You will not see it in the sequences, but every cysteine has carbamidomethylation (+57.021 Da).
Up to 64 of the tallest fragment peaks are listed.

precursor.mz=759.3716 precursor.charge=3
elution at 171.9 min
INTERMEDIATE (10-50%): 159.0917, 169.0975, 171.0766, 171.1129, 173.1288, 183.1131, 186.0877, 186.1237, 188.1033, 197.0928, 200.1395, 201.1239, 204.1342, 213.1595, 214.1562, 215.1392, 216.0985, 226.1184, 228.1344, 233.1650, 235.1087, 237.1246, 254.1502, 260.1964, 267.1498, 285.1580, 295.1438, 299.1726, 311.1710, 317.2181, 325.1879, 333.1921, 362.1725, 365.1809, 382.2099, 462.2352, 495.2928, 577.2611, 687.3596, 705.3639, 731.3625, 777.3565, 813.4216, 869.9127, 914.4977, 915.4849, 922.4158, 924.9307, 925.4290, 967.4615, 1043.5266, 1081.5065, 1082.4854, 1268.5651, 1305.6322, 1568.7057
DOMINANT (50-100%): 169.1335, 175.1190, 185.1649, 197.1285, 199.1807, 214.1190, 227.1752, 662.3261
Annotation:
333.1921: y2+ +WK
462.2352: y3+ +E
577.2611: y4+ +N[Deamidated]
705.3639: y5+ +K
967.4615: y7+ +FD
1082.4854: y8+ +D
1268.5651: y9+ +W
1568.7057: y12+ +TAQ
869.9127: y14++ +GI
214.1190: b2+ +VN
311.1710: b3+ +P
687.3596: y5-H2O+
924.9307: y15-H2O++
925.4290: y15-NH3++
197.0928: b2-NH3+
186.1237: a2+
285.1580: internal VQG
299.1726: internal QGI
325.1879: internal PVQ
382.2099: internal PVQG
495.2928: internal PVQGI
159.0917: imm(W)
Putative IDs:
1. VNPVQGITAQWDFDKN[Deamidated]EWK (near certain)
Mods: deamidation on N16; Chemical formula: C104H150N26O32; Monoisotopic mass: 2275.0909 Da; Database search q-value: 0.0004; From protein: Cytochrome c oxidase subunit 4 isoform 1, mitochondrial (LOC100222254, A0A674HPN4); Protein's organism: Taeniopygia guttata; Neutral mass: 2275.093 Da; Order not shown by the fragments: V1-N2, V4-Q5, G6-I7, T8-Q10, F13-D14, W18-K19

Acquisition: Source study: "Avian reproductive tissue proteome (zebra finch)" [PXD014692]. The material is from Taeniopygia guttata. Gonads dounced in RIPA buffer, 150 µg protein run on NuPAGE gel, 4 molecular-weight fractions per sample, in-gel trypsin digestion, StageTip desalting; EASY-nLC 1200 C18 215-min gradient, Q Exactive HF Top20 DDA, MaxQuant LFQ. Recorded for this sample: run type: fraction series; extract: RIPA buffer protein extract, SDS-PAGE in-gel tryptic digest. enzyme=trypsin. Ion dissociation was performed by HCD.